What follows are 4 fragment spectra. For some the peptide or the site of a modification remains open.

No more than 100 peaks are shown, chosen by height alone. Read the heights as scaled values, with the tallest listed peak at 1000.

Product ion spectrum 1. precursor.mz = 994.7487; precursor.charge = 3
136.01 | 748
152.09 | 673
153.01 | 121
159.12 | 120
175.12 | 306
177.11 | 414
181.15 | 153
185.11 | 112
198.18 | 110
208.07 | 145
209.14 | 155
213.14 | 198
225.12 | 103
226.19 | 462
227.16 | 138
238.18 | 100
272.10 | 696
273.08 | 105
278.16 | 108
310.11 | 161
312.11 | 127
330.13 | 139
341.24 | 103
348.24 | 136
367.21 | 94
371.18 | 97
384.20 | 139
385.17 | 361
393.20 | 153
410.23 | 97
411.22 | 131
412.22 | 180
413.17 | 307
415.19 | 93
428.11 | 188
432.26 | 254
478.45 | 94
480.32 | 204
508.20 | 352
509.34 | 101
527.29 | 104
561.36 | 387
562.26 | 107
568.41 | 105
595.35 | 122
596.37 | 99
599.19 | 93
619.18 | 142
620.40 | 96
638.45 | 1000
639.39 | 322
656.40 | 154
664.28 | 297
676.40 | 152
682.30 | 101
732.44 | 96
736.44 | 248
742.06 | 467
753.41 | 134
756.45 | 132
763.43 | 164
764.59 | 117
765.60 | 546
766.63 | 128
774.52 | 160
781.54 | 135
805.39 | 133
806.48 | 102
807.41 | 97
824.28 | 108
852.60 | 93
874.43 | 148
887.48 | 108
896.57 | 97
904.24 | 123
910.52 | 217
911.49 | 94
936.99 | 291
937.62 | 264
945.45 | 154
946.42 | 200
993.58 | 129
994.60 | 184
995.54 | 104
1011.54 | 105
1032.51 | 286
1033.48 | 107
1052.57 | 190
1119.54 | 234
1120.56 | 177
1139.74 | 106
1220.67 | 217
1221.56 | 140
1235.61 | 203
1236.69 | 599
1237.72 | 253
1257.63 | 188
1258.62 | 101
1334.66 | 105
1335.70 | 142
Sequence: SALVHSSVETYT(+79.97)PPDTSSAS(+79.97)EDEGSLR (0.75) or SALVHSSVETYT(+79.97)PPDTSS(+79.97)ASEDEGSLR (0.10) or SALVHSSVET(+79.97)YTPPDTSSAS(+79.97)EDEGSLR (0.05)
The doubt is over which residue is modified.
Protein match: Disco-interacting protein 2 homolog A (Dip2a, Q8BWT5)
Observed mass: 2981.224 Da
Fragment matches (top candidate): imm Y = 136.01; b2 = 159.12; y1 = 175.12; b3 = 272.10; b4 = 371.18; y4-NH3 = 415.19; y4 = 432.26; b5 = 508.20; b5 13C = 509.34; y5 = 561.36; y5 13C = 562.26; b6 = 595.35; b7-H2O = 664.28; y6 = 676.40; b7 = 682.30; b8-H2O = 763.43; y14^2+ or y15-H3PO4^2+ = 765.60; b8 = 781.54; y7 = 805.39; y8-H3PO4 or b16-H2O^2+ = 874.43; b9 = 910.52; b9 13C = 911.49; y17-H3PO4^2+ = 937.62; y9-H3PO4 = 945.45; b10 = 1011.54; y10-H3PO4 = 1032.51; y10-H3PO4 13C = 1033.48; y11-H3PO4 = 1119.54; y11-H3PO4 13C = 1120.56; b12-H3PO4 or y23-H3PO4^2+ = 1257.63

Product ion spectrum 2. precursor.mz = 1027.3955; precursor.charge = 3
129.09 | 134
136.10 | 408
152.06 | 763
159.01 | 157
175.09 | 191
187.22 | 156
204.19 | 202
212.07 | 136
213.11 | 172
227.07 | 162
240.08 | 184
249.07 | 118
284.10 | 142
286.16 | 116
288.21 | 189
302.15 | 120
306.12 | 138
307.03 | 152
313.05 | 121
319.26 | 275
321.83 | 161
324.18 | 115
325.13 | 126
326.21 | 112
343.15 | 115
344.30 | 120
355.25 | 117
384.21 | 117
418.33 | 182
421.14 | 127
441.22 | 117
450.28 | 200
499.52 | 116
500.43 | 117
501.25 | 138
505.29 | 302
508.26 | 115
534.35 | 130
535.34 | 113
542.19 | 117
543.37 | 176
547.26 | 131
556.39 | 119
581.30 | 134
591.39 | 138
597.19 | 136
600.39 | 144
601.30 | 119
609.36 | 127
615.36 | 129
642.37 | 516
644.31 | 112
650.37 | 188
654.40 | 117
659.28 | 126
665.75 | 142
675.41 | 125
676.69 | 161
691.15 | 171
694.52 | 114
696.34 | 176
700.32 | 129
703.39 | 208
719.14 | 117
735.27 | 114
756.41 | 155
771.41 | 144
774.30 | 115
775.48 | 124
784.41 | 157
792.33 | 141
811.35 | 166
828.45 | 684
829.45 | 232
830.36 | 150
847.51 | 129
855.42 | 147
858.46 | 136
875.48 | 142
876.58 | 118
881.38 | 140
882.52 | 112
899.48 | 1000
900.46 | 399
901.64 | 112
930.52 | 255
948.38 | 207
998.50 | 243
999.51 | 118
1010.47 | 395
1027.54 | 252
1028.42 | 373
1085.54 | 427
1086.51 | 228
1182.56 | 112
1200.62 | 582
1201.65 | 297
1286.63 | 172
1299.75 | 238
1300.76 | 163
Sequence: TSPADHGGS(+79.97)VGS(+79.97)ES(+79.97)GGSAVDSVAGEHSVSGR (0.15) or TSPADHGGS(+79.97)VGSES(+79.97)GGS(+79.97)AVDSVAGEHSVSGR (0.15) or TSPADHGGS(+79.97)VGS(+79.97)ESGGS(+79.97)AVDSVAGEHSVSGR (0.15) or TS(+79.97)PADHGGSVGS(+79.97)ES(+79.97)GGSAVDSVAGEHSVSGR (0.10) or none of these (0.45)
The doubt is over which residue is modified.
Observed mass: 3079.165 Da
Fragment matches (top candidate): y1 = 175.09; b3 = 286.16; y3-NH3 = 302.15; y3 = 319.26; y6^2+ = 321.83; y4 = 418.33; y9^2+ = 450.28; y5 = 505.29; a6 = 581.30; b6 = 609.36; y6 = 642.37; y13^2+ = 650.37; y7 = 771.41; b9-H3PO4 = 792.33; y8 = 828.45; y8 13C = 829.45; y9 = 899.48; y9 13C = 900.46; y10 = 998.50; y10 13C = 999.51; y11 = 1085.54; y11 13C = 1086.51; y12-H2O = 1182.56; y12 = 1200.62; y12 13C = 1201.65; y13 = 1299.75; y13 13C = 1300.76

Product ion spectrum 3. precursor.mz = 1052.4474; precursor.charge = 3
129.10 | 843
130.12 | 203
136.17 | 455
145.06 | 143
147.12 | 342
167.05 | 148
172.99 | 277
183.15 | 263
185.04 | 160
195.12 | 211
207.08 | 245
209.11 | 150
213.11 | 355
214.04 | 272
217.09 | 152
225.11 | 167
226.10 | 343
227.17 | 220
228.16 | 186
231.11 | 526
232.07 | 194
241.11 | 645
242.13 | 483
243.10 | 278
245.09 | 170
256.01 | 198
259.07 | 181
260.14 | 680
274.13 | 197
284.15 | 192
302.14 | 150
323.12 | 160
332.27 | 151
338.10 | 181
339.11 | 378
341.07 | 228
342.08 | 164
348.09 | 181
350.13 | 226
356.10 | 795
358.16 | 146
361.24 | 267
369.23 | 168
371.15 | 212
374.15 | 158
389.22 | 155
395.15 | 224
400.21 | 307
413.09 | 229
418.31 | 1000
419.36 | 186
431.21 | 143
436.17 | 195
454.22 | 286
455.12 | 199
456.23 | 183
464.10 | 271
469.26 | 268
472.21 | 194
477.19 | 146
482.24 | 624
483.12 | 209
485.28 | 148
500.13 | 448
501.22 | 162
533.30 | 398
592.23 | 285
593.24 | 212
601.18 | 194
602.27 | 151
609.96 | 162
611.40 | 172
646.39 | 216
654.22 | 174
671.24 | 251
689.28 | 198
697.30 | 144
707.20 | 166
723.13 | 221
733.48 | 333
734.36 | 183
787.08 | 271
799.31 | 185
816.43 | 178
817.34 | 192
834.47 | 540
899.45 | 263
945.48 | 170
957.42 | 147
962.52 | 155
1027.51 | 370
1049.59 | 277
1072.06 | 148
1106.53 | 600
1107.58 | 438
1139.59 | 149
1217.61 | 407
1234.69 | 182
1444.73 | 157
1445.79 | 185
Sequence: EEDGSFDYS(+79.97)DEDNKPLQGSQTSLDGTIK (0.95)
Molecular formula: C128H196N33O58P
Precursor mass error: +2.0 ppm
Protein match: Neurofascin (Nfasc, Q810U3)
Observed mass: 3154.320 Da
Fragment matches: y1-H2O = 129.10; imm Y = 136.17; y1 = 147.12; a2 = 231.11; b2-H2O = 241.11; b2 = 259.07; y2 = 260.14; b3-H2O = 356.10; y3 = 361.24; b3 = 374.15; b4-H2O = 413.09; y4 = 418.31; y4 13C = 419.36; b4 = 431.21; b5-H2O = 500.13; b5-H2O 13C = 501.22; y5 = 533.30; y6 = 646.39; y14^2+ = 723.13; y7 = 733.48; y7 13C = 734.36; y15^2+ = 787.08; y8-H2O = 816.43; y8 = 834.47; y9-NH3 = 945.48; y9 = 962.52; y10 = 1049.59; y11 = 1106.53; y11 13C = 1107.58; y21-H3PO4^2+ = 1139.59; y12-NH3 = 1217.61; y12 = 1234.69; y14 = 1444.73

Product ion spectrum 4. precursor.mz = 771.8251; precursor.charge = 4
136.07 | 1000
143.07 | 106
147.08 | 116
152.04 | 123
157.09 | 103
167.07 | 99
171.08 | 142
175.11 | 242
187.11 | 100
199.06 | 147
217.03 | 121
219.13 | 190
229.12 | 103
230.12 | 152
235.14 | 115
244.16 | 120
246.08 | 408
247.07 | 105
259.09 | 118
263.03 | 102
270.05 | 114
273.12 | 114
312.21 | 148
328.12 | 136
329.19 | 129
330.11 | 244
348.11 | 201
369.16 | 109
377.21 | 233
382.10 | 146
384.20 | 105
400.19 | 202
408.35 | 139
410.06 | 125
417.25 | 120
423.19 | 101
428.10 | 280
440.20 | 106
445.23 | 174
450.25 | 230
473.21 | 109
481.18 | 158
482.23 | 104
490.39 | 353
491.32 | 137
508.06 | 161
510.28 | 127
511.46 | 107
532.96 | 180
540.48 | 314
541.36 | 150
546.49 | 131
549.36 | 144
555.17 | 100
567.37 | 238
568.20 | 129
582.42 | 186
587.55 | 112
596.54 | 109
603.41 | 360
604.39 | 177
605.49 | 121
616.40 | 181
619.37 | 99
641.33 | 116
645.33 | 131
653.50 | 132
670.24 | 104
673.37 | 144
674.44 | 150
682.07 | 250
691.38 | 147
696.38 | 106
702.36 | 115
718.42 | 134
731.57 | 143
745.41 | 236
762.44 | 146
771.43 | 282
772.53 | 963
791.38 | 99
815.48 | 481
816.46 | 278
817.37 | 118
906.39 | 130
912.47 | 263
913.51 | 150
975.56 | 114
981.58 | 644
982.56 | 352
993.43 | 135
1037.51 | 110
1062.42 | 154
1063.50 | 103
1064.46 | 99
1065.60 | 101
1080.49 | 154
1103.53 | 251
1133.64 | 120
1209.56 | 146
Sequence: DMPHPLAGSSSEEAVGGDST(+79.97)PS(+79.97)PDLLMAR (0.65) or DMPHPLAGSSSEEAVGGDS(+79.97)TPS(+79.97)PDLLMAR (0.25)
The doubt is over which residue is modified.
Protein match: Sorting nexin-30 (Snx30, Q8CE50)
Observed mass: 3083.271 Da
Fragment matches (top candidate): y1-H2O = 157.09; y1 = 175.11; a2 = 219.13; b2-H2O or y2-NH3 = 229.12; y2 = 246.08; y3 = 377.21; b4 = 481.18; y4 = 490.39; y4 13C = 491.32; y9^2+ = 540.48; y5 = 603.41; y5 13C = 604.39; b6-H2O = 673.37; b6 = 691.38; y6 = 718.42; b7 = 762.44; y7 = 815.48; y7 13C = 816.46; b9 = 906.39; y9-H3PO4 = 981.58; b10 = 993.43; b11 = 1080.49; y21^2+ = 1133.64; b12 = 1209.56

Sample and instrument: Taxonomy: Mus musculus. Analysis was carried out on Orbitrap Fusion Lumos. Low-resolution MS/MS; allow 0.5 m/z on fragment masses.